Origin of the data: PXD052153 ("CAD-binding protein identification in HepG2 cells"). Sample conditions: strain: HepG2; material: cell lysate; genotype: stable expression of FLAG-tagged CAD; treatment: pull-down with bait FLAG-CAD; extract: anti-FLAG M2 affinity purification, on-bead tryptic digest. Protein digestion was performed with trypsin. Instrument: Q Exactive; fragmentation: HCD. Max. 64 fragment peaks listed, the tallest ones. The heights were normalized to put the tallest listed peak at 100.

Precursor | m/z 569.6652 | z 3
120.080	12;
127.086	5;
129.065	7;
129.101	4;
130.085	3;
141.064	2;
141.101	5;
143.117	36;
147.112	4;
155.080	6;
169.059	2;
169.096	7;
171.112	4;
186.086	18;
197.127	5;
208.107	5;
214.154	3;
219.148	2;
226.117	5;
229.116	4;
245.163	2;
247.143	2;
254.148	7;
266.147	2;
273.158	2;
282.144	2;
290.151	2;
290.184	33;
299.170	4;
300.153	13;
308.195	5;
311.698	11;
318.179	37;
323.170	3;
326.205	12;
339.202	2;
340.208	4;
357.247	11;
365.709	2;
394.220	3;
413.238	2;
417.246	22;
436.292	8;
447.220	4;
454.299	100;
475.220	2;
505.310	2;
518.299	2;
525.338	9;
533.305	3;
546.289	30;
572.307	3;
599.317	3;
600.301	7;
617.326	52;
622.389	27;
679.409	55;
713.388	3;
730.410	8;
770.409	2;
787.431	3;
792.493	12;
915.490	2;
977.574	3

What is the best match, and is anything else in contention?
{"[Carbamidomethyl]-LFVEALGQIGPAPPLK": 0.85, "anything else": 0.15}

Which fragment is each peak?
y4 (454.299) | y7 (679.409) | b5 (617.326) | b2 (318.179) | a1 (143.117) | a2 (290.184) | b4 (546.289) | y6 (622.389) | b3 (417.246) | GQ internal (186.086) | VEA internal (300.153) | imm F (120.080) | y8 (792.493) | y6++ (311.698) | y3 (357.247) | y5 (525.338) | b6 (730.410) | y4-H2O (436.292) | PA internal (169.096) | GP internal (155.080) | PPL internal (308.195) | GP-CO internal (127.086) | PA-CO internal (141.101) | GPA internal (226.117) | y1 (147.112) | VE internal (229.116) | FVEA internal (447.220) | y1-H2O (129.101) | LGQ internal (299.170) | y7++ (340.208) | b1 (171.112) | b7 (787.431) | y1-NH3 (130.085) | GPAP internal (323.170) | b5-H2O (599.317) | y10 (977.574) | FV-CO internal (219.148) | IGPA internal (339.202) | FV internal (247.143) | PAP internal (266.147) | b8 (915.490) | VEA-H2O internal (282.144) | VEAL internal (413.238)